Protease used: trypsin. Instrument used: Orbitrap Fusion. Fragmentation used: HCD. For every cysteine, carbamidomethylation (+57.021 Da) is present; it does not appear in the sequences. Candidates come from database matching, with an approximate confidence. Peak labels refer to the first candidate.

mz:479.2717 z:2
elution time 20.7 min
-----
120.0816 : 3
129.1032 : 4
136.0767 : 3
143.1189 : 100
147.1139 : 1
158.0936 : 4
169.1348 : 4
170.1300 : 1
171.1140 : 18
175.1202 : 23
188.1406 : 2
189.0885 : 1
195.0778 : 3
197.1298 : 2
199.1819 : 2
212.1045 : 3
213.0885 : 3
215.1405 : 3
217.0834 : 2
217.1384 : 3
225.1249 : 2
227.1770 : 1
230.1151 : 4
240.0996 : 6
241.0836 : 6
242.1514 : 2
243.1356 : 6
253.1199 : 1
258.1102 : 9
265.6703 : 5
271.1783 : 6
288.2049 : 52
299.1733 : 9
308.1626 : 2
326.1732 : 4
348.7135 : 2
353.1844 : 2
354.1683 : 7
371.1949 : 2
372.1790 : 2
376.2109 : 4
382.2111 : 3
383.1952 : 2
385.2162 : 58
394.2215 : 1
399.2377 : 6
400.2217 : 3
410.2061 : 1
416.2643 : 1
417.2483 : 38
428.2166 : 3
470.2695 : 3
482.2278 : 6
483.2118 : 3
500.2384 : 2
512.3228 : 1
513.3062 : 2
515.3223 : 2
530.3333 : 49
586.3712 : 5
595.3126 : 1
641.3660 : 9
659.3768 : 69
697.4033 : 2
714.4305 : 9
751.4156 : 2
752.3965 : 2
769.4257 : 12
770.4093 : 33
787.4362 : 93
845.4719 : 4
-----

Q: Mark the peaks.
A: 175.1202 -> y1 +R, 288.2049 -> y2 +I, 417.2483 -> y3 +E, 530.3333 -> y4 +I, 265.6703 -> y4++, 659.3768 -> y5 +E, 787.4362 -> y6 +Q, 394.2215 -> y6++, 171.1140 -> b2 +GI, 299.1733 -> b3 +Q, 428.2166 -> b4 +E, 158.0936 -> y1-NH3, 399.2377 -> y3-H2O, 400.2217 -> y3-NH3, 512.3228 -> y4-H2O, 513.3062 -> y4-NH3, 641.3660 -> y5-H2O, 769.4257 -> y6-H2O, 770.4093 -> y6-NH3, 385.2162 -> y6-H2O++, 410.2061 -> b4-H2O, 143.1189 -> a2, 271.1783 -> a3, 470.2695 -> precursor-H2O++, 215.1405 -> internal EI-CO, 225.1249 -> internal EI-H2O, 230.1151 -> internal QE-CO, 240.0996 -> internal QE-H2O, 242.1514 -> internal IQ, 243.1356 -> internal EI, 258.1102 -> internal QE, 353.1844 -> internal IQE-H2O, 354.1683 -> internal EIE-H2O, 371.1949 -> internal IQE, 372.1790 -> internal EIE, 500.2384 -> internal QEIE

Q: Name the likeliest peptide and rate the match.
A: GIQEIEIR [confident, 99%]